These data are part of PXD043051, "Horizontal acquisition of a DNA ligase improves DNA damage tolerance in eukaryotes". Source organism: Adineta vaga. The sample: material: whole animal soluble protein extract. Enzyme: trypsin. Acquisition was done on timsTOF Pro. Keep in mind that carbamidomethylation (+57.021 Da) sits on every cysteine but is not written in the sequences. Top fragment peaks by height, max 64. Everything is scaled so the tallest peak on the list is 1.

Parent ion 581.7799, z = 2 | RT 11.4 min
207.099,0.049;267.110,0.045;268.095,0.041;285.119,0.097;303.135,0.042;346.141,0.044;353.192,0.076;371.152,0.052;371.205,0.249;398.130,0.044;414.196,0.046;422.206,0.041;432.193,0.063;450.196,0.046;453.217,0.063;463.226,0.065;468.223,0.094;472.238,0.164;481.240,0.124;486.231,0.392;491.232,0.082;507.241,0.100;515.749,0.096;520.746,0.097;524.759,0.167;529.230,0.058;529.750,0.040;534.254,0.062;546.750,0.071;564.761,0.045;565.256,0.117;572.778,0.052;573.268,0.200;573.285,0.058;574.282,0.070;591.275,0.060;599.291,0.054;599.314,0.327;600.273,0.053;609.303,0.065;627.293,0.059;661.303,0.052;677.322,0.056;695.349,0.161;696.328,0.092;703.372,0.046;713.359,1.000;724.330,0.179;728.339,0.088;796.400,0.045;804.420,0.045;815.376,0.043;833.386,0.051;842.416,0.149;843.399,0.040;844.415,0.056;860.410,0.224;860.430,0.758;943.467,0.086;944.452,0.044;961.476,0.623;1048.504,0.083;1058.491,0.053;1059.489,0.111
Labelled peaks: y3 +HSK = 371.205; y4 +D = 486.231; y5 +I = 599.314; y6 +N = 713.359; y7 +F = 860.430; y8 +T = 961.476; y8++ = 481.240; y9 +S = 1048.504; y9++ = 524.759; b3 +NST = 303.135; b4 +F = 450.196; b6 +NI = 677.322; y3-H2O = 353.192; y4-H2O = 468.223; y6-H2O = 695.349; y6-NH3 = 696.328; y7-H2O = 842.416; y7-NH3 = 843.399; y7-NH3++ = 422.206; y8-H2O = 943.467; y8-NH3 = 944.452; y8-H2O++ = 472.238; y9-H2O++ = 515.749; b3-H2O = 285.119; b4-H2O = 432.193; precursor-H2O++ = 572.778; precursor-NH3++ = 573.268; precursor-H2O++ iso1 = 573.285
Matches:
* NSTFNIDHSK (0.99)
Explained intensity: 69%
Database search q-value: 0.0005
Neutral mass: 1161.545 Da